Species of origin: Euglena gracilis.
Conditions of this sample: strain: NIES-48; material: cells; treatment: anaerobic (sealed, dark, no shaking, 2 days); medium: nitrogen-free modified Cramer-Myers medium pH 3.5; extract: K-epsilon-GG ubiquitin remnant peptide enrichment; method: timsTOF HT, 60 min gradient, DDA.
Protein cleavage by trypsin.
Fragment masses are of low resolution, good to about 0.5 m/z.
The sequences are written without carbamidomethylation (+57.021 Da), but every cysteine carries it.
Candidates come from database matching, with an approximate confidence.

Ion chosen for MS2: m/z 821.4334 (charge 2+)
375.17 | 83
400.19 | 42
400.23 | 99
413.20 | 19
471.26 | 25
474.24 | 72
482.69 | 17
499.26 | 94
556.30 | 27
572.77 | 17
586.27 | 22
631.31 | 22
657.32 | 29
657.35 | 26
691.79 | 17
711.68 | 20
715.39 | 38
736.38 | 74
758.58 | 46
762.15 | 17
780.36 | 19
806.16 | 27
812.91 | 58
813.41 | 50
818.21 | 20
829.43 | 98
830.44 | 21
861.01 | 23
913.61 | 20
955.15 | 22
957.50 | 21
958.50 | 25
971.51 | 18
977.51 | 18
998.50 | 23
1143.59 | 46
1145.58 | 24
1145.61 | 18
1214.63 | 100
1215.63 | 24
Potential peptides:
#1 AVTGVAWQNAGLVEAR [99%]
Mods: none; Chemical formula: C72H116N22O22; Calculated monoisotopic mass: 1640.8635 Da; Precursor error: -6.8 ppm; Explained intensity: 62%; Backbone bonds with an ion: 9 of 15; Protein: Chloroplast light-harvesting protein CP29 Lhcb4 (A4QPH7); Residues: 142-157; Measured neutral mass: 1640.852 Da; Termini: one end was not made by the enzyme; Order taken from the database: A1-V2, T3-V5, G11-L12, E14-R16
Matched peaks:
ion	m/z
y11	1214.63
a5	400.23
y8	829.43
b6	499.26
y3	375.17
y14²⁺	736.38
y4	474.24
b8	813.41
y10	1143.59
y7	715.39
a7 or y12²⁺	657.32
a6	471.26
y11 13C	1215.63
b10	998.50
y8 13C	830.44
y9	957.50
y10²⁺	572.77